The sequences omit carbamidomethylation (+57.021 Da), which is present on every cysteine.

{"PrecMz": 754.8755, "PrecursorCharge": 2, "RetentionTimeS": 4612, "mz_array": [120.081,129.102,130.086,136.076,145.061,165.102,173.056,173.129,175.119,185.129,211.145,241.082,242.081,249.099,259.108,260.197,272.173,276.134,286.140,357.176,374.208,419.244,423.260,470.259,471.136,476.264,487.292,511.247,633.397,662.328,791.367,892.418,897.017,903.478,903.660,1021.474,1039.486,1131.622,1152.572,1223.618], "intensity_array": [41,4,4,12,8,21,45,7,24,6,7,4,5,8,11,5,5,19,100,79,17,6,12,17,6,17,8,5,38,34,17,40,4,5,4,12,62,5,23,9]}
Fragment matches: [(175.119, "y1 +R"), (419.244, "y3 +ML"), (476.264, "y4 +G"), (662.328, "y6 +GE"), (791.367, "y7 +E"), (892.418, "y8 +T"), (1039.486, "y9 +F"), (1152.572, "y10 +L"), (1223.618, "y11 +A"), (173.056, "b1 +(+43.01)-E"), (286.140, "b2 +L"), (357.176, "b3 +A"), (470.259, "b4 +L"), (1021.474, "y9-H2O"), (511.247, "y9-H2O++"), (145.061, "a1"), (185.129, "int. LA"), (120.081, "F immonium")]
Best match: (+43.01)-ELALFTEGEGMLR - high, 99%
Chemical formula: C65H105N17O22S
Theoretical neutral mass: 1507.7341 Da
Precursor error: +1.6 ppm
Bonds covered: 10 of 12
Protein: Peroxisomal acyl-coenzyme A oxidase 3 (ACOX3, O15254)
Organism: Homo sapiens
Neutral mass: 1507.736 Da

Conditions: Sample from Homo sapiens. Conditions of this sample: clinical group: histologically normal; time: adult; material: CD4+ T cells; extract: basic reversed-phase peptide fractionation; method: basic reversed-phase fractionation, LTQ Orbitrap Elite; fraction: 10. Digestion protease: trypsin. Note that fragmentation was by HCD.